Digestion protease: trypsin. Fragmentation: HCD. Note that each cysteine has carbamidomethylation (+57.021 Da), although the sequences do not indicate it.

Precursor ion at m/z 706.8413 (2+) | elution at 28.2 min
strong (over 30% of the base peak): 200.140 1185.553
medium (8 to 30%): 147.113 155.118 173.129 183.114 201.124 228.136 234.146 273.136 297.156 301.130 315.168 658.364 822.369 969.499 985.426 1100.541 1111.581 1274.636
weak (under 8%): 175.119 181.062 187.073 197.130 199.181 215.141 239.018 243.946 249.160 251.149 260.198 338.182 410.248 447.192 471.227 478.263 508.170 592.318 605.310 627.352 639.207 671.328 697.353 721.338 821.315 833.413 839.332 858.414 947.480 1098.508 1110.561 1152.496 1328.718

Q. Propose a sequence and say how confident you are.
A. NISIYDDNMISK
Certainty: firm, 99%

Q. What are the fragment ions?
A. 200.14: a2, 1185.55: y10, 228.14: b2, 173.13: int IS-CO, 985.43: y8, 147.11: y1, 297.16: b3-H2O, 822.37: y7, 201.12: int IS, 183.11: int IS-H2O, 234.15: y2, 315.17: b3, 508.17: int YDDN, 592.32: y5, 1098.51: y9

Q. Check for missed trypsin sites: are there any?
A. Zero missed sites.

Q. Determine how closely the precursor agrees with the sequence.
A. Compared with the calculated m/z (706.8399), the error amounts to +1.9 ppm.

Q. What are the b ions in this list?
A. b2 and b3.

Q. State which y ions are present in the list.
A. y1, y2, y5, y7, y8, y9 and y10.